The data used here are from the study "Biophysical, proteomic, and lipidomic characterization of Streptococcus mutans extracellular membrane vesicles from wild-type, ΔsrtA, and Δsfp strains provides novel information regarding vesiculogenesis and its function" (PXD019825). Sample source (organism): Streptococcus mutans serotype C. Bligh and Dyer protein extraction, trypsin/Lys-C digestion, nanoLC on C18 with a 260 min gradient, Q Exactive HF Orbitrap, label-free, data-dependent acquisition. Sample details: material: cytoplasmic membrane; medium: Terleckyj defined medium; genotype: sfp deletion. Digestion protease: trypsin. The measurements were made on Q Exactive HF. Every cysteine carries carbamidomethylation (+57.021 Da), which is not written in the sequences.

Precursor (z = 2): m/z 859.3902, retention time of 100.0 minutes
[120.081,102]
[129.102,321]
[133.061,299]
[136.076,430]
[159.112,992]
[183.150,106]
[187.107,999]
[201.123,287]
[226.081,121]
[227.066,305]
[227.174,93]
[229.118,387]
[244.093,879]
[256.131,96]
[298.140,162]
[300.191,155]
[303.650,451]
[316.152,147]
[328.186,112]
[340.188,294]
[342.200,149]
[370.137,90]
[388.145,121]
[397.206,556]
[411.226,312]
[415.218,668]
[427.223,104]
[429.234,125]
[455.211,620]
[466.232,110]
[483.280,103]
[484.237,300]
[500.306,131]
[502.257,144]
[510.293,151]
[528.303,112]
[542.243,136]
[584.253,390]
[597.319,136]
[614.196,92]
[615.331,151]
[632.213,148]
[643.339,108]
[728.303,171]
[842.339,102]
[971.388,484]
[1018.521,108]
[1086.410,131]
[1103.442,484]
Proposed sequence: SVLDLSPLEDEGSNEN
Match confidence: fairly confident
Other candidates: -
Modifications: none; Chemical formula: C70H112N18O32; Theoretical neutral mass: 1716.7690 Da; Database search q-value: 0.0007; Protein: DNA recombination protein RmuC (rmuC, A0AAX1K0M4); Position in protein: 409-424; Species: Streptococcus mutans; Precursor neutral mass: 1716.766 Da
Identified fragments: y1 +N (133.061); y10 (1103.442); b2 +SV (187.107); b3 +L (300.191); b4 +D (415.218); b5 +L (528.303); b6 +S (615.331); y2-H2O (244.093); y6-NH3 (632.213); y10-NH3 (1086.410); b4-H2O (397.206); b5-H2O (510.293); b6-H2O (597.319); a2 (159.112); a5 (500.306); LS internal (201.123); LD internal (229.118); DLS-H2O internal (298.140); DLS internal (316.152); VLD internal (328.186); PLE internal (340.188); LDL internal (342.200); EGSN internal (388.145); LDLS internal (429.234); PLED internal (455.211); PLEDE internal (584.253)